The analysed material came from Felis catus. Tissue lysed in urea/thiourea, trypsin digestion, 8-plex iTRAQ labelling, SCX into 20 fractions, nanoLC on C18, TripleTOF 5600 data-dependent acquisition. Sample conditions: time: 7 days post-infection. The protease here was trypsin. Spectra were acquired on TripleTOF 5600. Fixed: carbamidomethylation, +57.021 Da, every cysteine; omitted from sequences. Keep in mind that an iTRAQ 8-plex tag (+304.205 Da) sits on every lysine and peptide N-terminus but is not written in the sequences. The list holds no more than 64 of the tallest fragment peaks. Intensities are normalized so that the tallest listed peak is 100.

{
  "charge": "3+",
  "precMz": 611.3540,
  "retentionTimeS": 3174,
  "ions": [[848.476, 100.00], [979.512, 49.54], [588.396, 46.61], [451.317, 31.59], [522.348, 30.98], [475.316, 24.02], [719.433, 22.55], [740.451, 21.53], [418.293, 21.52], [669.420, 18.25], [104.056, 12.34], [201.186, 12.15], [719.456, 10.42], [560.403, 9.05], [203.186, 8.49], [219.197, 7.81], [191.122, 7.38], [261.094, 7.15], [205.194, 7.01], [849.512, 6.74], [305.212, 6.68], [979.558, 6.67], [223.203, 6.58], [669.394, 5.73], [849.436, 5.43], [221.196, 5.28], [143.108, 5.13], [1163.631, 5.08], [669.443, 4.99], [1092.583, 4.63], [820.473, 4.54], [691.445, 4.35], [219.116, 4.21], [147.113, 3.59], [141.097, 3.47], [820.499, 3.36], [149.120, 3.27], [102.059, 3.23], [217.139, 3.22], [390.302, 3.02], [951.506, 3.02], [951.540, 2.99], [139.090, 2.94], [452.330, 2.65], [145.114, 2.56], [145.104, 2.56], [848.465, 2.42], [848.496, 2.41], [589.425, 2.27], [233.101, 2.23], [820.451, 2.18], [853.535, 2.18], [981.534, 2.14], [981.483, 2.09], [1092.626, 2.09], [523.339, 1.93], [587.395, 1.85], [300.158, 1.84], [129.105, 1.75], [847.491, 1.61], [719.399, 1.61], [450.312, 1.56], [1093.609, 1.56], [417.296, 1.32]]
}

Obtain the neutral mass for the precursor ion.
The expression (m/z − 1.00728) × 3 evaluates to 1831.040 Da.

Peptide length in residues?
It contains 11 residues.

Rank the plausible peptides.
LGLMEMIAFAK (prob. 99%)

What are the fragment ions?
- a1, 390.302
- b1, 418.293
- y1, 451.317
- b2, 475.316
- y2, 522.348
- a3, 560.403
- b3, 588.396
- y3, 669.420
- a4, 691.445
- b4, 719.433
- y4, 740.451
- b5, 848.476
- y5, 853.535
- b6, 979.512
- b7, 1092.583
- b8, 1163.631

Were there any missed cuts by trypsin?
No, none.

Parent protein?
Glycerol-3-phosphate dehydrogenase [NAD(+)] (GPD1L, A0ABI7WYZ4), residues 232 to 242.

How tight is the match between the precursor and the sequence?
The calculated m/z comes out at 611.3593, for an error of -8.7 ppm.

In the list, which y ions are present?
y1, y2, y3, y4 and y5.